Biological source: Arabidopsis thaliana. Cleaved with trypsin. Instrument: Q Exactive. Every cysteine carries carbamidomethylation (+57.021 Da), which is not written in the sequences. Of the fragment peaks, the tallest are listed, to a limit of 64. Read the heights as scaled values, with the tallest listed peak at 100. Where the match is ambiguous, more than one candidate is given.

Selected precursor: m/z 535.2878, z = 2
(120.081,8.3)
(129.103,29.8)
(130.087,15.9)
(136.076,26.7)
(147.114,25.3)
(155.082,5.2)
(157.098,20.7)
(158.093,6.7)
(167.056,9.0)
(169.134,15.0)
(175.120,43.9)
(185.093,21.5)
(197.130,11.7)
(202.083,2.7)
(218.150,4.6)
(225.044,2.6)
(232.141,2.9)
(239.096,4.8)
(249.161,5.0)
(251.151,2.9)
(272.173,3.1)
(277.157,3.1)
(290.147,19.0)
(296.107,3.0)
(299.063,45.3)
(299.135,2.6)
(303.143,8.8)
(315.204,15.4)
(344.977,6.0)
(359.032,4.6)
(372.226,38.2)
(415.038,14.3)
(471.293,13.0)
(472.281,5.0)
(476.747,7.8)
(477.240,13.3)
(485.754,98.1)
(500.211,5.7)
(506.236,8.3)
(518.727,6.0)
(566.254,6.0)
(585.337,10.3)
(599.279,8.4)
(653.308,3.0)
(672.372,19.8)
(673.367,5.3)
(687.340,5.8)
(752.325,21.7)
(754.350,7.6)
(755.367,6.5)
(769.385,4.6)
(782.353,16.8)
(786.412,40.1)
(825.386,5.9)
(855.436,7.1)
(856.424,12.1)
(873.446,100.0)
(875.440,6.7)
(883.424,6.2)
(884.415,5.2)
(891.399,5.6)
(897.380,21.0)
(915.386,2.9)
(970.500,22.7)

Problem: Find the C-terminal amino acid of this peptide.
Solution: The residue is arginine (R).

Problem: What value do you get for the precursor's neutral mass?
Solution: 1068.561 Da = 2 × (m/z − 1.00728).

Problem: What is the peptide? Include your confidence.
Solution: VPSGPTENLR (probable, 90%)

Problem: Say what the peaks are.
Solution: 873.446 is y8, 485.754 is y9^2, 175.120 is y1, 786.412 is y7, 970.500 is y9, 185.093 is internal-PS, 157.098 is internal-PS-CO, 169.134 is a2, 477.240 is y9-NH3^2, 856.424 is y8-NH3, 197.130 is b2, 476.747 is y9-H2O^2, 855.436 is y8-H2O, 158.093 is y1-NH3, 155.082 is internal-GP, 769.385 is y7-NH3
Likely interfering peptide: VPSNSNVGPAK (2+), giving 147.114 is y1, 218.150 is y2, 315.204 is y3, 372.226 is y4, 471.293 is y5, 585.337 is y6, 599.279 is b6, 672.372 is y7, 755.367 is b8